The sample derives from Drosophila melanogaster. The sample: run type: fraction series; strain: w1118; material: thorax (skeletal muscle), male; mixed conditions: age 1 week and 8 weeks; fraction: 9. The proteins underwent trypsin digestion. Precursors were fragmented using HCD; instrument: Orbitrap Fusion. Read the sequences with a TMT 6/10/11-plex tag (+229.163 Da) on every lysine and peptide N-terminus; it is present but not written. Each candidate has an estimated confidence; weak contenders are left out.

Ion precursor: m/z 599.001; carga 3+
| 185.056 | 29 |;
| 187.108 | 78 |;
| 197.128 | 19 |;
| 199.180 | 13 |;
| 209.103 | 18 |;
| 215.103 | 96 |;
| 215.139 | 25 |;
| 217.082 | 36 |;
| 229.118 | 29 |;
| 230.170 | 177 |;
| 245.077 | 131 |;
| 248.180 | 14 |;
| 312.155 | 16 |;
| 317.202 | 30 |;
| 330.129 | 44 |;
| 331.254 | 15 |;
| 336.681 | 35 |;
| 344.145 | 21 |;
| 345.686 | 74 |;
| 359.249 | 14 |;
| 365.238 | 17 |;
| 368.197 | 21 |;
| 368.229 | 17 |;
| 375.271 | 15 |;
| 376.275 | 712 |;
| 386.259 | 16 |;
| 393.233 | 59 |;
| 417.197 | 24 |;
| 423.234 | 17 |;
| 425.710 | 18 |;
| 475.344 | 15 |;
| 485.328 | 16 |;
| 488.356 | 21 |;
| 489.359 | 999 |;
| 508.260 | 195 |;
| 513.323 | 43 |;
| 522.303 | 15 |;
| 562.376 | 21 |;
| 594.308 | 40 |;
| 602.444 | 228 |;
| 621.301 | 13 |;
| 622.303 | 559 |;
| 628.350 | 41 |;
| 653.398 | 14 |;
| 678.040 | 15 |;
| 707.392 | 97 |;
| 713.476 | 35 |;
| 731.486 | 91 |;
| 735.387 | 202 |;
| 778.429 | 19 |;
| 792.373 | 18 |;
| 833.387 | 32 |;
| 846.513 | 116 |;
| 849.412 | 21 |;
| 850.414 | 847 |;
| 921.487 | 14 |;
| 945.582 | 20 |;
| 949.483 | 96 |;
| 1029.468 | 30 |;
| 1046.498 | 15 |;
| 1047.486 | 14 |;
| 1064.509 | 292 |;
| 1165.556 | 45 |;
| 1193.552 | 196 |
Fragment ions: y1 +K at 376.275, y2 +L at 489.359, y3 +I at 602.444, y4 +E at 731.486, y5 +D at 846.513, y6 +V at 945.582, b1 +Y at 393.233, b2 +D at 508.260, b3 +N at 622.303, b4 +I at 735.387, b5 +D at 850.414, b6 +V at 949.483, b7 +D at 1064.509, b8 +E at 1193.552, y1-NH3 at 359.249, y4-H2O at 713.476, b5-NH3 at 833.387, b7-H2O at 1046.498, b7-NH3 at 1047.486, a1 at 365.238, a3 at 594.308, a4 at 707.392, a6 at 921.487, a8 at 1165.556, int DV-CO at 187.108, int DV at 215.103, int DE-CO at 217.082, int ID at 229.118, int DE at 245.077, int DVD at 330.129, int VDE at 344.145, whole tag at 230.170
Best candidate: YDNIDVDEILK (almost certain)
Formula: C75[13C]8H133N15[15N]2O26 | Explained intensity: 89% | Bond coverage: 10 of 10 | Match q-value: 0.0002 | Neutral mass: 1793.981 Da | Order not shown by the fragments: none